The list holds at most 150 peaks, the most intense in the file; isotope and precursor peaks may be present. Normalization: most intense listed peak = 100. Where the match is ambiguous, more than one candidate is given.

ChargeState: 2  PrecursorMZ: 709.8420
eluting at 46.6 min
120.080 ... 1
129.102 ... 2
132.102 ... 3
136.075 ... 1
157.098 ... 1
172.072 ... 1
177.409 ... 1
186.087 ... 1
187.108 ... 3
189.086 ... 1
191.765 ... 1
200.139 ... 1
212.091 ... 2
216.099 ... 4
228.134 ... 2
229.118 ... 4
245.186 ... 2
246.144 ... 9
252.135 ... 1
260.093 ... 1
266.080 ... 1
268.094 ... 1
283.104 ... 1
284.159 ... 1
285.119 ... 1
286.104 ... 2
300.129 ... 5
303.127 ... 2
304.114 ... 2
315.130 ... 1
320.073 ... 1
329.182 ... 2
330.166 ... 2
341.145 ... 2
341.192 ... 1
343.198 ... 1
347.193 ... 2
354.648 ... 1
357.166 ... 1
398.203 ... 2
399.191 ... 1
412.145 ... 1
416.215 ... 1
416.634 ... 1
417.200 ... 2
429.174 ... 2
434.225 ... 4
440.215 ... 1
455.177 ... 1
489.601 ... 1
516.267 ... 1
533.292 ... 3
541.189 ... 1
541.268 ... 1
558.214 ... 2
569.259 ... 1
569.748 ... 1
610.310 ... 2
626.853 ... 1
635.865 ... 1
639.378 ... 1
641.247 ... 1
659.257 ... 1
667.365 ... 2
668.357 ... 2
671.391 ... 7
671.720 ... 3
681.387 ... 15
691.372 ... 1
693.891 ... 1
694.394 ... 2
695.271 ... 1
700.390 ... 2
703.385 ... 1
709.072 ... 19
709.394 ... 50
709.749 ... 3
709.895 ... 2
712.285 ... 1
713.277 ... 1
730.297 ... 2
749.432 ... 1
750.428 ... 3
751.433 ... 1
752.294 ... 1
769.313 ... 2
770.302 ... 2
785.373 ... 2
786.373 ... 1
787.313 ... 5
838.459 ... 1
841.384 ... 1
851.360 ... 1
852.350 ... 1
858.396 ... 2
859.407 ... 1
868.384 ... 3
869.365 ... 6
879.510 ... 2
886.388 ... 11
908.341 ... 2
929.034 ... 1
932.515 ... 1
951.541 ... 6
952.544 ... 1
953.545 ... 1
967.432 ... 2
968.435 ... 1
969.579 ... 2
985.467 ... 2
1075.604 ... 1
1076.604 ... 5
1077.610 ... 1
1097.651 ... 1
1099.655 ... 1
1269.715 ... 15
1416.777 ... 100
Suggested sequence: NGQEETAGVVSTNL - very strong, 99%
PTMs: none
Elemental formula: C57H95N17O25
Bond coverage: 12 of 13
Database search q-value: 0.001
Fragment assignments: 132.102: y1, 172.072: b2, 228.134: y2-H2O, 229.118: y2-NH3, 246.144: y2, 283.104: b3-NH3, 285.119: STN-H2O internal, 300.129: b3, 303.127: STN internal, 315.130: GQE internal, 329.182: y3-H2O, 330.166: y3-NH3, 343.198: GVVS internal, 347.193: y3, 412.145: b4-NH3, 416.215: y4-H2O, 417.200: y4-NH3, 429.174: b4, 434.225: y4, 516.267: y5-NH3, 533.292: y5, 541.189: b5-NH3, 558.214: b5, 641.247: b6-H2O, 659.257: b6, 712.285: b7-H2O, 713.277: b7-NH3, 730.297: b7, 769.313: b8-H2O, 770.302: b8-NH3, 787.313: b8, 858.396: a9, 859.407: a9 13C, 868.384: b9-H2O, 869.365: b9-NH3, 886.388: b9, 985.467: b10

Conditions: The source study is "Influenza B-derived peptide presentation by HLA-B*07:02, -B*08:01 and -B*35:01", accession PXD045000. Sampled organism(s): Homo sapiens. Recorded for this sample: strain: C1R.B*07:02; material: B-lymphoblastoid cells; genotype: transfected with HLA-B*07:02; treatment: uninfected; extract: HLA class I peptides immunopurified with W6/32 antibody; fraction: pool 3. There was no protease digestion in this experiment. Acquisition was done on Q Exactive.